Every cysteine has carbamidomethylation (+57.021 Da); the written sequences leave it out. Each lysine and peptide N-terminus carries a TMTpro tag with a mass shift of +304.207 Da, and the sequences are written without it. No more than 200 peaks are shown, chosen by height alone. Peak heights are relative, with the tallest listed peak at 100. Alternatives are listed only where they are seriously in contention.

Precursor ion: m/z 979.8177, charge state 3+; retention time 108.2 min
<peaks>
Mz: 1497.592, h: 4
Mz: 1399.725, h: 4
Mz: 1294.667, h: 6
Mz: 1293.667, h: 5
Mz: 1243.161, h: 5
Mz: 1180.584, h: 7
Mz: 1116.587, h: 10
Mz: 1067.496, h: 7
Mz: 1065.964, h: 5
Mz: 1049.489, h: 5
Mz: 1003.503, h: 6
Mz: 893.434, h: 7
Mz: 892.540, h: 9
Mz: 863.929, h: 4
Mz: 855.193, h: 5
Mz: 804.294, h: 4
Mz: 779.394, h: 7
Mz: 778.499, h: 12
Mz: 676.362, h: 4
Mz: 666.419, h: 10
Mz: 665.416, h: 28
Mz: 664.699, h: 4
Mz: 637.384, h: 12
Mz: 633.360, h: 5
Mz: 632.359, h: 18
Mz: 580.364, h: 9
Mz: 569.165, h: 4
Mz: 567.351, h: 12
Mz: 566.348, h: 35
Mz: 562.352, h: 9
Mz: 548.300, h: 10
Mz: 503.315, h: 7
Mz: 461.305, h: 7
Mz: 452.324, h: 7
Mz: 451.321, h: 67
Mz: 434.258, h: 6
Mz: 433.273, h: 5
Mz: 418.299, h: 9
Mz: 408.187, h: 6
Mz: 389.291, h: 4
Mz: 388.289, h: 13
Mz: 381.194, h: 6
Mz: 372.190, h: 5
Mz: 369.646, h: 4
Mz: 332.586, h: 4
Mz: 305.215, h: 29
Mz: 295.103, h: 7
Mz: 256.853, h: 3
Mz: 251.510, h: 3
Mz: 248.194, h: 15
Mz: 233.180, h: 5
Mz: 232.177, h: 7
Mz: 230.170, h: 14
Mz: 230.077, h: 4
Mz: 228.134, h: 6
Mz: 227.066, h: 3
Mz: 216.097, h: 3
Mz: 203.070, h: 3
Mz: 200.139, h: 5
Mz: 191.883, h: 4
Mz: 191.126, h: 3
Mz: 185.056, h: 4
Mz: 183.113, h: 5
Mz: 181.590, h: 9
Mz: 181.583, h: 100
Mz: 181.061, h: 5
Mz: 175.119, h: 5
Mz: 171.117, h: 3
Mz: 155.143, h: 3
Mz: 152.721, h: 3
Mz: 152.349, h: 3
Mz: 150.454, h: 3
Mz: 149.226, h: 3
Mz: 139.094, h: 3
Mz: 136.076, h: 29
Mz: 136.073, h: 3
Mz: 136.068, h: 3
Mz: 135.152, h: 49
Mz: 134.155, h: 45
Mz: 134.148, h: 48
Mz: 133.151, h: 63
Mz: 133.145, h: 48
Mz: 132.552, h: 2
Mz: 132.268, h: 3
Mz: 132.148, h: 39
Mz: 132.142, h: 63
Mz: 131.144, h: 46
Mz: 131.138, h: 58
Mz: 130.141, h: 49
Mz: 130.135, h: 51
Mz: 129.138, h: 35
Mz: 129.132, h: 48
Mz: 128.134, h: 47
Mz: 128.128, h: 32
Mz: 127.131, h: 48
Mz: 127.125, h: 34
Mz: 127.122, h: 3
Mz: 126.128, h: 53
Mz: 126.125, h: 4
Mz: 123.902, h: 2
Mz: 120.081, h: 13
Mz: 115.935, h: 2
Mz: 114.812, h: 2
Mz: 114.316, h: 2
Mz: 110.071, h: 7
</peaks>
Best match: PTEM[+15.9949]NSSLLDNES[+79.9663]NLNLVDK (firm, 99%)
PTMs: oxidation on M4 and phosphorylation on S13
Elemental formula: C108[13C]14H204N27[15N]4O47PS
Calculated mass: 2936.4335 Da
Mass error: -0.8 ppm
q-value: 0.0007
Taxon: Plasmodium falciparum
Measured neutral mass: 2936.431 Da
Order taken from the database: P1-T2, D10-L15
Fragment assignments:
m/z 126.125: tag reporter
m/z 126.128: tag reporter
m/z 127.122: tag reporter
m/z 127.125: tag reporter
m/z 127.131: tag reporter
m/z 128.128: tag reporter
m/z 128.134: tag reporter
m/z 129.132: tag reporter
m/z 129.138: tag reporter
m/z 130.135: tag reporter
m/z 130.141: tag reporter
m/z 131.138: tag reporter
m/z 131.144: tag reporter
m/z 132.142: tag reporter
m/z 132.148: tag reporter
m/z 133.145: tag reporter
m/z 133.151: tag reporter
m/z 134.148: tag reporter
m/z 134.155: tag reporter
m/z 135.152: tag reporter
m/z 305.215: whole tag
m/z 451.321: y1
m/z 452.324: y1 iso1
m/z 503.315: b2
m/z 566.348: y2
m/z 567.351: y2 iso1
m/z 632.359: b3
m/z 633.360: b3 iso1
m/z 665.416: y3
m/z 666.419: y3 iso1
m/z 778.499: y4
m/z 779.394: b4
m/z 892.540: y5
m/z 893.434: b5
m/z 1003.503: b7-CH4SO
m/z 1049.489: b7-H2O
m/z 1067.496: b7
m/z 1116.587: b8-CH4SO
m/z 1180.584: b8
m/z 1293.667: b9
m/z 1294.667: b9 iso1

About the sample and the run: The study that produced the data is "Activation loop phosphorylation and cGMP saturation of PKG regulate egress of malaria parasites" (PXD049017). Species sampled: Plasmodium falciparum 3D7. Sample conditions: strain: 3D7; material: schizonts; treatment: compound 2 for 2 h then washout for 15 min; extract: phosphopeptides (SMOAC TiO2 and Fe-NTA), high pH reversed-phase fraction; tmt mix: PKG-GFP control, pkg T695A and pkg T695E lines (rapamycin treated), 3 biological x 2 technical replicates; fraction: 4. For digestion, trypsin was used. Acquisition details: instrument Orbitrap Eclipse, fragmentation HCD.